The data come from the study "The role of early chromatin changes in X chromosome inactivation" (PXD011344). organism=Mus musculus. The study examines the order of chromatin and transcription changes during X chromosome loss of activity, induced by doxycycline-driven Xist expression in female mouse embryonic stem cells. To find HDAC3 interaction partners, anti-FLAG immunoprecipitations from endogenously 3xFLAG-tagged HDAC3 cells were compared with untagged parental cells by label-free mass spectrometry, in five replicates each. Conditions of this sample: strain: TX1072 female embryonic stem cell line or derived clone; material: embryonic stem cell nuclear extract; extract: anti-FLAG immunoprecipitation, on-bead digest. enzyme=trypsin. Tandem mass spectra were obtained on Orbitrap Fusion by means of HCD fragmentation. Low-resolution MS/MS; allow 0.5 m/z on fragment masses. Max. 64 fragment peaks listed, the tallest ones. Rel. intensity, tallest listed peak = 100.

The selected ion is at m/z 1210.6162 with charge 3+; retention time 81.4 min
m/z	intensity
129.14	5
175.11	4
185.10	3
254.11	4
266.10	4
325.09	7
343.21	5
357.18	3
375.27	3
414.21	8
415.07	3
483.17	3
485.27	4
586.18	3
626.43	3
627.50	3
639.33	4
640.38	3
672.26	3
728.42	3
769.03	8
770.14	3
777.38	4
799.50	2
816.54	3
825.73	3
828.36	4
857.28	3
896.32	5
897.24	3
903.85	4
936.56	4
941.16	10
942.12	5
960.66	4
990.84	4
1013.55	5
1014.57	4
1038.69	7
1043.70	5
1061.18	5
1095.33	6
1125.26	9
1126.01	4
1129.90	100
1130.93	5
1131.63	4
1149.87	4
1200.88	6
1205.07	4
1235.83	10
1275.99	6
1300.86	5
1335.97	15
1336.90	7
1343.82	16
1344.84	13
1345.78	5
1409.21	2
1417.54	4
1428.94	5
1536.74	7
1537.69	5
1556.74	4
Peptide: GSASESPSASVAEATTTDVQVTPTALLQ[Deamidated]LDREQIR
Match confidence: 0.55
Runners-up: GSASESPSASVAEATTTDVQVTPTALLQLDREQ[Deamidated]IR 0.10; GSASESPSASVAEATTTDVQ[Deamidated]VTPTALLQLDREQIR 0.05; GSASESPSASVAEATTTDVQVTPTALLQLDREQIR picked at isotope +1 0.05; something unlisted 0.25
Neutral mass: 3628.827 Da
Assigned peaks under the best match:
129.14	5	?
175.11	4	y1
185.10	3	?
254.11	4	?
266.10	4	?
325.09	7	?
343.21	5	?
357.18	3	?
375.27	3	?
414.21	8	b5-H2O
415.07	3	b5-H2O 13C
483.17	3	?
485.27	4	?
586.18	3	?
626.43	3	?
627.50	3	?
639.33	4	?
640.38	3	?
672.26	3	?
728.42	3	?
769.03	8	?
770.14	3	?
777.38	4	?
799.50	2	y6-NH3
816.54	3	?
825.73	3	?
828.36	4	?
857.28	3	?
896.32	5	?
897.24	3	?
903.85	4	?
936.56	4	?
941.16	10	?
942.12	5	?
960.66	4	?
990.84	4	?
1013.55	5	b12-H2O
1014.57	4	?
1038.69	7	?
1043.70	5	?
1061.18	5	?
1095.33	6	?
1125.26	9	?
1126.01	4	?
1129.90	100	b24-NH3²⁺
1130.93	5	?
1131.63	4	?
1149.87	4	y20²⁺
1200.88	6	?
1205.07	4	?
1235.83	10	y22²⁺
1275.99	6	?
1300.86	5	?
1335.97	15	y24²⁺
1336.90	7	?
1343.82	16	?
1344.84	13	?
1345.78	5	?
1409.21	2	?
1417.54	4	?
1428.94	5	y26²⁺
1536.74	7	?
1537.69	5	?
1556.74	4	?